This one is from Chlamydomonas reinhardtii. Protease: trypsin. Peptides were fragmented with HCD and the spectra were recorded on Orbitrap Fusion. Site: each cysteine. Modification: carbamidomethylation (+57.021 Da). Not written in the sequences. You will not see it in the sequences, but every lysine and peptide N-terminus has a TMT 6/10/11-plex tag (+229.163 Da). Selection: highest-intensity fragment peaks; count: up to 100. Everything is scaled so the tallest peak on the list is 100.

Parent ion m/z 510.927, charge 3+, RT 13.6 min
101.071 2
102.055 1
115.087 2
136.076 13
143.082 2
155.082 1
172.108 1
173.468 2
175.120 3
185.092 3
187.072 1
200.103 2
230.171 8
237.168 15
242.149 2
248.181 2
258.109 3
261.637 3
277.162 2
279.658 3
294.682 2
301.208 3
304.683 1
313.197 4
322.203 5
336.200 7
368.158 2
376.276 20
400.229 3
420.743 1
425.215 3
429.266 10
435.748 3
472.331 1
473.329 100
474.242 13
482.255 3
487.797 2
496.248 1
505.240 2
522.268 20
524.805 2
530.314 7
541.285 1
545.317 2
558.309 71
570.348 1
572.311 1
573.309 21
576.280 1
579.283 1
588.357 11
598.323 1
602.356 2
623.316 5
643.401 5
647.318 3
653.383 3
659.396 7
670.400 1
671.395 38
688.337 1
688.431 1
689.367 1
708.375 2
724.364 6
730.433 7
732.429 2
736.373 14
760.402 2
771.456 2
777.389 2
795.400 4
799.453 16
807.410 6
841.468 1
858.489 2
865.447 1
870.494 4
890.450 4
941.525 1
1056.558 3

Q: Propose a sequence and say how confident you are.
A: EDVYATTPSYR
Probability: 99%

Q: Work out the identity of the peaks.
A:
E immonium	102.055
Y immonium	136.076
y1	175.120
intact tag	230.171
y4 2+	261.637
y3	425.215
b2	474.242
y4-NH3	505.240
y4	522.268
a3	545.317
b3	573.309
y5	623.316
a4	708.375
y6	724.364
b4	736.373
y7-H2O	777.389
y7	795.400
b5	807.410
b6-H2O	890.450
Probably mixed in: AQEIQAADPK [z=3] - y1 376.276, b2 429.266, y2 473.329, b3 558.309, y3 588.357, y4 659.396, b4 671.395, y5 730.433, b5 799.453, y6 858.489, b6 870.494, b7 941.525, b8 1056.558